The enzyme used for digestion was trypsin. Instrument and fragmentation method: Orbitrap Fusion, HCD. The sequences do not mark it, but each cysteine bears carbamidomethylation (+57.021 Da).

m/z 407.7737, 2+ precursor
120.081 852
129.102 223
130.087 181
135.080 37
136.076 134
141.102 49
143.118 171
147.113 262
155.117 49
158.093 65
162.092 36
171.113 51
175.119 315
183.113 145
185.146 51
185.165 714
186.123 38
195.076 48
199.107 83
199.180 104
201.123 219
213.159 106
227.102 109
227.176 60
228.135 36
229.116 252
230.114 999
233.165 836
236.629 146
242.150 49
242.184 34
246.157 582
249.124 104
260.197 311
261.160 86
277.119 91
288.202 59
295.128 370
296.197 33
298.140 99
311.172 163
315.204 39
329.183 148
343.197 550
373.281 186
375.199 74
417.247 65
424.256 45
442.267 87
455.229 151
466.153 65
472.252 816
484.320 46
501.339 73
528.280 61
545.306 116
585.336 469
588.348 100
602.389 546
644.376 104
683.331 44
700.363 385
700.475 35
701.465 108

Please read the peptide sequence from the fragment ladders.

The neutral mass calculated from the precursor m/z 407.7737 and charge 2+ is 813.533 Da.

Start at 19.018 (water plus a proton) and follow the y series from the C-terminus:
y1 147.113: +128.095 = K
y2 260.197: +113.084 = L/I
y3 373.281: +113.084 = L/I
y4 501.339: +128.058 = Q
y5 602.389: +101.050 = T
MH+ minus the last y ion: 212.15 = tentatively L/I + V, order unknown

With a proton (1.007) as the starting point, the b ladder from the N-terminus reads:
b2 213.159: +212.152 = tentatively L/I + V, order unknown
b4 442.267: +229.108 = tentatively Q + T, order unknown
Delta mass, final b ion to full peptide (MH+ minus water): 354.26 = a gap of unknown composition

Result: {212.152}TQLLK, incomplete where a mass is shown. Each L may be isoleucine.

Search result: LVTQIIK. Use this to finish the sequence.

212.152 Da is LV, whose residues add up to 212.152.
Peptide mass: 813.532 Da (calculated).

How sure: almost certain
Labelled peaks:
y1-H2O 129.102
y1-NH3 130.087
y1 147.113
a2 185.165
b2 213.159
y2 260.197
b3-H2O 296.197
internal VTQ-H2O 311.172
internal VTQ 329.183
internal TQI 343.197
y3 373.281
b4-H2O 424.256
b4 442.267
y4 501.339
y5 602.389